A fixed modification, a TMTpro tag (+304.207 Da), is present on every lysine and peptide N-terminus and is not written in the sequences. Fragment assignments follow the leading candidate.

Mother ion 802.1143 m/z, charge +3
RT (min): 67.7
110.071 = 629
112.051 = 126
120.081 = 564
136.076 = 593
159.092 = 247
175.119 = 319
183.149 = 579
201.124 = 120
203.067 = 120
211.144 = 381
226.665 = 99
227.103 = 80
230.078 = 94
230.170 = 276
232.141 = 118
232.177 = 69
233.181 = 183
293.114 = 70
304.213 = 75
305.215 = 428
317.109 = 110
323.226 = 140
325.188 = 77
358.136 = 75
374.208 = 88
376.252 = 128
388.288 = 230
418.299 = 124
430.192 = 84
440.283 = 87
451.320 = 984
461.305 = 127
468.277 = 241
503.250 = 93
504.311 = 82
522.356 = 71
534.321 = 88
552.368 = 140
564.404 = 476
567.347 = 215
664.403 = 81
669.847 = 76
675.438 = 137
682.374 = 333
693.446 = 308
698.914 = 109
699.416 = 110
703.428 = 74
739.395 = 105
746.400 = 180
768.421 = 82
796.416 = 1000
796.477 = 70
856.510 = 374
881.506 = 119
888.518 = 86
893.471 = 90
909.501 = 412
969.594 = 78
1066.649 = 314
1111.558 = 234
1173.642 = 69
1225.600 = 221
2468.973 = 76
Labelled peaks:
b5: 796.416
y1: 451.320
imm Y: 136.076
internal LP-CO: 183.149
y2: 564.404
intact tag: 305.215
b6: 909.501
internal LP: 211.144
y4: 856.510
b3: 682.374
y6: 1066.649
y3: 693.446
b1: 468.277
b8: 1111.558
b9: 1225.600
b2: 567.347
y3-H2O: 675.438
internal IS: 201.124
internal SD: 203.067
a6: 881.506
internal SDN: 317.109
b4: 739.395
internal DN: 230.078
internal PLYE: 503.250
internal PLY: 374.208
a1: 440.283
internal ISDN: 430.192
a5: 768.421
y5: 969.594
internal NLP: 325.188
internal YE: 293.114
Assignment: YVDGGISDNLPLYELK
Reliability: 0.99
Competing matches: none close
Modifications: only the fixed ones
Formula: C98[13C]14H176N20[15N]4O33
Calculated monoisotopic mass: 2403.3183 Da
Bonds covered: 14 of 15
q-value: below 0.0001
Taxon: Homo sapiens
Precursor neutral mass: 2403.321 Da
Stretches of unproven order: S7-D8

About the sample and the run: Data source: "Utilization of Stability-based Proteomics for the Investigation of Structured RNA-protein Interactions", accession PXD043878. The sample comes from Homo sapiens. Sample details: strain: LNCaP; material: nuclear lysate. Digestion: trypsin. The peptide ions were fragmented by HCD; the mass spectrometer was Orbitrap Exploris 480.